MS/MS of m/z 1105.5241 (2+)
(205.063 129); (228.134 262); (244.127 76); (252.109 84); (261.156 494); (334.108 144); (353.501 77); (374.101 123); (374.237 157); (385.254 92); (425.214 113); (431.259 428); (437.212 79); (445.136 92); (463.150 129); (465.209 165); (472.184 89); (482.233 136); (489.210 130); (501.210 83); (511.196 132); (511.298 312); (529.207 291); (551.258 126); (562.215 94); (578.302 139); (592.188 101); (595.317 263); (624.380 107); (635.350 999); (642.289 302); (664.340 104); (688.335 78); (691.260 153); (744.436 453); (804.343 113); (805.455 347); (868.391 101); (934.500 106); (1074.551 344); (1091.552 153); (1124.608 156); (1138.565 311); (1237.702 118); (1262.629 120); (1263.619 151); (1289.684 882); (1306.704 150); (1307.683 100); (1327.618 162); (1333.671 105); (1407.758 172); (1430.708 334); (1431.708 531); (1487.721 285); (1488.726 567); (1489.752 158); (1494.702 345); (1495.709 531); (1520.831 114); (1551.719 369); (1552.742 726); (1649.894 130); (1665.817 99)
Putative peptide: GIGM[Oxidation]GNLGPAGMGM[Oxidation]EGIGFGINK, leaning, 80%; or GIGM[Oxidation]GNLGPAGM[Oxidation]GMEGIGFGINK, doubtful, 10%
These differ only in where the modification sits.
Protein: Heterogeneous nuclear ribonucleoprotein M (Hnrnpm, Q9D0E1)
Residues: 322-344
Species: Mus musculus
Peak assignments, taking the likeliest candidate: 228.134 -> b3; 244.127 -> y2-NH3; 261.156 -> y2; 334.108 -> internal GM[Oxidation]E; 374.237 -> y3; 431.259 -> y4; 482.233 -> b6-CH4SO; 529.207 -> b6-NH3; 595.317 -> b7-CH4SO; 635.350 -> y6; 642.289 -> b7-NH3; 805.455 -> y8; 934.500 -> y9; 1074.551 -> y11-CH4SO; 1138.565 -> y11; 1430.708 -> y15-CH4SO; 1431.708 -> y15-CH4SO+i; 1487.721 -> y16-CH4SO; 1494.702 -> y15; 1495.709 -> y15+i; 1551.719 -> y16

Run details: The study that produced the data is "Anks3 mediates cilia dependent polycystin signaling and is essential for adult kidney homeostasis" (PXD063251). This sample is of Mus musculus origin. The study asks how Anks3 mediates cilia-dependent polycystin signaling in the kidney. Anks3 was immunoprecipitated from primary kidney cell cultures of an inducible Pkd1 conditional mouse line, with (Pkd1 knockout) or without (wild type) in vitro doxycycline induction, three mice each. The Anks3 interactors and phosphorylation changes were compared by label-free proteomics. Conditions of this sample: strain: Pkd1 flox/flox; Pax8rtTA; TetOCre; material: primary kidney cell culture; extract: anti-Anks3 immunoprecipitate, 75 kDa gel band. The peptides result from digestion with trypsin. Which instrument? Q Exactive Plus.